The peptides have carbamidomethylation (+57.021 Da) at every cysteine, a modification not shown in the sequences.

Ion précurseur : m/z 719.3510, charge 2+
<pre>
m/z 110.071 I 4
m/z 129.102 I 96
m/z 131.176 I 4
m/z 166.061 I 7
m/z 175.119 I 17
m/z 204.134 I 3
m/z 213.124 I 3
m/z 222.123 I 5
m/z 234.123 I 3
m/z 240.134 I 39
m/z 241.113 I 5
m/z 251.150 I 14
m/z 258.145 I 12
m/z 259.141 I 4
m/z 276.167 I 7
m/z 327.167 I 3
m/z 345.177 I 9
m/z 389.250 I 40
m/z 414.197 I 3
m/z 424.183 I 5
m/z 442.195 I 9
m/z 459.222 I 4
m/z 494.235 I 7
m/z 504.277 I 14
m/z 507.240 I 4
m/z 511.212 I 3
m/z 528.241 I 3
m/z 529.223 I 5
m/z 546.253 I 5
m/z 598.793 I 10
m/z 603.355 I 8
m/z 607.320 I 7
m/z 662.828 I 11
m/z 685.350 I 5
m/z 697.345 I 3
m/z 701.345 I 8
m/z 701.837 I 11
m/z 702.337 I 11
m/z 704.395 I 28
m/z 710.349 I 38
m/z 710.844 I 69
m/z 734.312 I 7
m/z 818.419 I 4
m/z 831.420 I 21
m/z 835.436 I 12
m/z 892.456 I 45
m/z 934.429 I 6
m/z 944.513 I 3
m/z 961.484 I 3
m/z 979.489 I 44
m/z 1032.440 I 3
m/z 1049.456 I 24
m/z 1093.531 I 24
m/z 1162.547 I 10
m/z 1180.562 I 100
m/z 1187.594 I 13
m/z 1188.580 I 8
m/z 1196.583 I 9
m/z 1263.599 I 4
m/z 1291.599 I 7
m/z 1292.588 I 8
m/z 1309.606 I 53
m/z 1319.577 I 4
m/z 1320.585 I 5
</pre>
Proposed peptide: KESNSGMTVDITR
Confidence: near certain
Molecular formula: C57H100N18O23S
Theoretical neutral mass: 1436.6929 Da
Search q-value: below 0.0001
Order taken from the database: T8-V9
Assigned peaks:
- 175.119: y(1)+
- 276.167: y(2)+
- 389.250: y(3)+
- 504.277: y(4)+
- 704.395: y(6)+
- 835.436: y(7)+
- 892.456: y(8)+
- 979.489: y(9)+
- 1093.531: y(10)+
- 1180.562: y(11)+
- 1309.606: y(12)+
- 258.145: b(2)+
- 345.177: b(3)+
- 459.222: b(4)+
- 546.253: b(5)+
- 734.312: b(7)+
- 934.429: b(9)+
- 1049.456: b(10)+
- 1162.547: b(11)+
- 1263.599: b(12)+
- 259.141: y(2)-NH3+
- 961.484: y(9)-H2O+
- 1291.599: y(12)-H2O+
- 1292.588: y(12)-NH3+
- 240.134: b(2)-H2O+
- 327.167: b(3)-H2O+
- 442.195: b(4)-NH3+
- 528.241: b(5)-H2O+
- 529.223: b(5)-NH3+
- 1032.440: b(10)-NH3+
- 710.349: prec-H2O++
- 710.844: prec-NH3++

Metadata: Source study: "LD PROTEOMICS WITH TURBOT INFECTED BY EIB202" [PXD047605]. Organism(s): Scophthalmus maximus. Recorded for this sample: material: liver lipid droplets; time: 48 hours post-injection; treatment: PBS injection (control). Cleaved with trypsin. Fragmentation by HCD; spectra measured on Q Exactive HF.